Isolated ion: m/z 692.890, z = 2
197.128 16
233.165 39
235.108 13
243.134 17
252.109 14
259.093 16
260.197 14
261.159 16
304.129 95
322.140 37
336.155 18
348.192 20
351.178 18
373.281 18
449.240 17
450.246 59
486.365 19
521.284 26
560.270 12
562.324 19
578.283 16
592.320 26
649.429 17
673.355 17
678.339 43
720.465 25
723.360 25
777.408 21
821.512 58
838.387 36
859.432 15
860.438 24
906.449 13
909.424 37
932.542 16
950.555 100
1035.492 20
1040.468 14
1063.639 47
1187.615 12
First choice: SSFLETAYLLIK
Certainty: 0.99
Molecular formula: C66H105N13O19 | Intensity explained: 54% | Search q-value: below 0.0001 | From protein: Citrate synthase (gltA, Q8KBF3) | Protein positions: 88-99 | Protein's organism: Chlorobaculum tepidum | Order not fixed by the main ion series: S1-F3, I11-K12
Ion assignments:
* 260.197 = y2
* 373.281 = y3
* 486.365 = y4
* 649.429 = y5
* 720.465 = y6
* 821.512 = y7
* 950.555 = y8
* 1063.639 = y9
* 322.140 = b3
* 932.542 = y8-H2O
* 304.129 = b3-H2O
* 233.165 = internal-FL-CO
* 235.108 = internal-SF
* 243.134 = internal-LE
* 261.159 = internal-FL
* 336.155 = internal-TAY
* 348.192 = internal-SFL
* 449.240 = internal-TAYL
Probable co-eluting peptide: HNVVPMVEEMADMAFQAR (3+), giving b2 252.109, b3 351.178, b4 450.246, y4 521.284, y5 592.320, b6 678.339, y6 723.360, b7 777.408, y7 838.387, b8 906.449, y8 909.424, b9 1035.492, y9 1040.468

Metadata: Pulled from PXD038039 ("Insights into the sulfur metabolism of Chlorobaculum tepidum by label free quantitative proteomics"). The sample material stems from Chlorobaculum tepidum TLS. The sample: material: whole cell lysate; time: 20 hours post incubation. The enzyme used for digestion was trypsin. For these spectra the fragmentation method was HCD.